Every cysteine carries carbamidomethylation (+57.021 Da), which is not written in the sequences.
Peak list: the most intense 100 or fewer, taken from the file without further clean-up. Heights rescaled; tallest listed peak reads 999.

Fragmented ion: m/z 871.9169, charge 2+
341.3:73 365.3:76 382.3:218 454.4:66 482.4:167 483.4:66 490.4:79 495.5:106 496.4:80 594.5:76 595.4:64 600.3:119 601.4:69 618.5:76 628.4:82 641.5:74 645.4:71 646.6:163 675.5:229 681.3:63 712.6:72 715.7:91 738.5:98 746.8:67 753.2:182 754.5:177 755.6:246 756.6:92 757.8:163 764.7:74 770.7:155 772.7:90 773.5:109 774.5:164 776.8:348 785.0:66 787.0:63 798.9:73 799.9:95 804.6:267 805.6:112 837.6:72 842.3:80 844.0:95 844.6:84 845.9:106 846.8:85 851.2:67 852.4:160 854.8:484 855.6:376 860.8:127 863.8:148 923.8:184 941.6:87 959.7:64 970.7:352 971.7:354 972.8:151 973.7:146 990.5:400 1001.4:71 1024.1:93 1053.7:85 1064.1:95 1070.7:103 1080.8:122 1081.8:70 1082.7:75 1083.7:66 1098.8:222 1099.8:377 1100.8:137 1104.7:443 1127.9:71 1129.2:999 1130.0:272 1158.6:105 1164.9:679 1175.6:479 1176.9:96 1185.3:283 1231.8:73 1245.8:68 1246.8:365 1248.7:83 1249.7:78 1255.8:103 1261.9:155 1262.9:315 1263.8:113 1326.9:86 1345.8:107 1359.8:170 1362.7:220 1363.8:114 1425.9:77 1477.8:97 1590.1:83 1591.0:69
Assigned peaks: {"970.7": "y8", "755.6": "b6-18", "1098.8": "y9", "382.3": "y3", "754.5": "y6", "482.4": "b4", "1261.9": "y10", "773.5": "b6", "495.5": "y4", "756.6": "b6-18 M+1", "1248.7": "b10", "628.4": "b5-17", "1249.7": "b10 M+1", "365.3": "y3-17", "594.5": "y5", "645.4": "b5", "483.4": "b4 M+1", "454.4": "a4"}
Assignment: GFNYYQSECVINLK[Label:13C(6)15N(2)] (confident, 99%)
Chemical formula: C72[13C]6H115N17[15N]2O24S; Share of listed intensity explained: 15%; Cleavages seen: 7 of 13; From protein: Uncharacterized protein (NWMN_1289, A0A0H3K8G8); Location: 15-28; Precursor neutral mass: 1741.819 Da

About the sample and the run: The sample derives from Staphylococcus aureus subsp. aureus str. Newman. enzyme=trypsin. The method of fragmentation was CID. Fragment masses are of low resolution, good to about 0.5 m/z.